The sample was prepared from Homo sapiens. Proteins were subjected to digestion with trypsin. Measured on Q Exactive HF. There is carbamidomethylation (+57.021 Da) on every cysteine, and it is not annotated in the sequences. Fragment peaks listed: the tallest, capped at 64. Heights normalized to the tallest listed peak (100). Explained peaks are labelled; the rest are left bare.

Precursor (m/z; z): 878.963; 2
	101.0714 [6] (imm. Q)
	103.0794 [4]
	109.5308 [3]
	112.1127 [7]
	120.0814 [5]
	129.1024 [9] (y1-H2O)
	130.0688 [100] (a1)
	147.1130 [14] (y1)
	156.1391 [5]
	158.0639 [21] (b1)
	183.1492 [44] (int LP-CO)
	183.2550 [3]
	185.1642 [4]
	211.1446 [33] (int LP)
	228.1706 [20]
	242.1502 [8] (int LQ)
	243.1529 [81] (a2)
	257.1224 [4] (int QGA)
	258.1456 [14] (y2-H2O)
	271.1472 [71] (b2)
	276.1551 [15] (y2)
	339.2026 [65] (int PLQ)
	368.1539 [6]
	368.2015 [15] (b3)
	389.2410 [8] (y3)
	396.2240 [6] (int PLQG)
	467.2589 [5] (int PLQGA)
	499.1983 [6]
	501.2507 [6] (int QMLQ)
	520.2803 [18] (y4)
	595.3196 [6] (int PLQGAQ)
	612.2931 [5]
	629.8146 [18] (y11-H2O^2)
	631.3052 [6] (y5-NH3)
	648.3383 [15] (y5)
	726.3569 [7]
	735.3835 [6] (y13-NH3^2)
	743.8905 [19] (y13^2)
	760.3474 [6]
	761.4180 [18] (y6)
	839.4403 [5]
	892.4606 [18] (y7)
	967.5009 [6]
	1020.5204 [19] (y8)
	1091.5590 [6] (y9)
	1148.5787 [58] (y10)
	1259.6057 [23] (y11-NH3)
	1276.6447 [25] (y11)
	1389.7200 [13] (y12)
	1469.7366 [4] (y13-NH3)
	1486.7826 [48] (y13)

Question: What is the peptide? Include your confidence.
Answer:
* (+26.02)-MLPLQGAQMLQMLEK [85%]
* anything else [15%]